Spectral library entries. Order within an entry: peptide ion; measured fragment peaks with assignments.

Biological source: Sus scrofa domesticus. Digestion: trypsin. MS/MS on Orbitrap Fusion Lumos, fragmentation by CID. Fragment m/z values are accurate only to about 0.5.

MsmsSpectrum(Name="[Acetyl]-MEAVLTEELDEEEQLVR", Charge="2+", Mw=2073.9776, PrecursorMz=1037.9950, msms=[(473.09,129,"b4"),(515.30,178,"y4"),(644.31,118,"y5"),(773.26,129,"y6"),(798.18,147,"b7-H2O"),(902.25,116,"y7"),(945.24,117,"b8"),(954.20,139),(959.10,176),(966.08,119),(976.34,123),(988.35,157),(991.63,135),(1000.30,208,"y8-NH3"),(1003.94,149),(1006.43,332),(1009.52,162),(1010.71,132),(1011.98,140),(1014.33,117),(1015.47,116),(1016.25,122),(1017.37,215,"y8"),(1018.64,346),(1020.41,334),(1022.26,119),(1058.39,171,"b9"),(1059.21,170),(1060.00,161),(1072.14,116),(1130.55,135,"y9"),(1259.52,174,"y10"),(1260.54,138,"y10+i"),(1302.52,140,"b11"),(1303.46,207),(1432.44,124),(1561.56,137),(1802.64,326),(1901.67,999,"y16"),(1902.52,218,"y16+i")])
Estimated probability: 99%